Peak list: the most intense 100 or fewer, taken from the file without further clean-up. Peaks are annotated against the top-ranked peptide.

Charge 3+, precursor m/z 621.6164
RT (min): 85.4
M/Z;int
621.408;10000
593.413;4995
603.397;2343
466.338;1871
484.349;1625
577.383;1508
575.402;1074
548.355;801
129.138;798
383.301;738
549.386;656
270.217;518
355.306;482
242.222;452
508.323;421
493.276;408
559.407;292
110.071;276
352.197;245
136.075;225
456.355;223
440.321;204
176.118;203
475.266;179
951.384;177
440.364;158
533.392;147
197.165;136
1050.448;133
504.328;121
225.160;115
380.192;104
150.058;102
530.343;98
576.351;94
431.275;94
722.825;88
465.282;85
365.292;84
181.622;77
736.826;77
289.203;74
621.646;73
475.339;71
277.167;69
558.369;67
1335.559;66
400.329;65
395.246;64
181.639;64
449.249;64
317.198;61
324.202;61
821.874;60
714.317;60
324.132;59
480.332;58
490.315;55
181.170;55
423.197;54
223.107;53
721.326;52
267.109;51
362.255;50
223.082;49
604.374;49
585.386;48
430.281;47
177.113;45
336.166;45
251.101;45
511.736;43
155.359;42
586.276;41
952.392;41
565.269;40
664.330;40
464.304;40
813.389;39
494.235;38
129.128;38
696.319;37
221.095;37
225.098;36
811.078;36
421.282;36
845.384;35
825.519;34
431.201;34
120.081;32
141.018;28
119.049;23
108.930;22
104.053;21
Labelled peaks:
| m/z | ion |
|---|---|
| 104.053 | immonium M |
| 110.071 | immonium H |
| 120.081 | immonium F |
| 136.075 | immonium Y |
| 150.058 | y1 |
| 221.095 | y2 |
| 223.107 | a2 |
| 251.101 | b2 |
| 696.319 | y7-H2O |
| 714.317 | y7 |
| 721.326 | b6 |
| 736.826 | b13 2+ |
| 813.389 | y8 |
| 821.874 | b15 2+ |
| 951.384 | b8 |
| 952.392 | b8 13C |
| 1050.448 | b9 |
| 1335.559 | b12 |
Sequence: YSFSHVDDVVEGHVAAM
Match probability: 85%
Modified residues: none
Elemental formula: C82H119N21O27S
Theoretical neutral mass: 1861.8305 Da
Mass error: -1.7 ppm
Bond coverage: 9 of 16
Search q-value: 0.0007
Residues whose order the peaks leave open: Y1-S2, F3-V6, E11-G12, V14-A15

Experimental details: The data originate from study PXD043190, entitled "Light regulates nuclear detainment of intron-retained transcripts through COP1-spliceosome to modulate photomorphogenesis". The specimen is from Arabidopsis thaliana. Recorded for this sample: genotype: DCS2 overexpression (YFP tag); treatment: immunoprecipitation bait DCS2 (YFP tag). Peptides were generated by digestion with trypsin. Fragmentation by HCD; spectra measured on Orbitrap Fusion.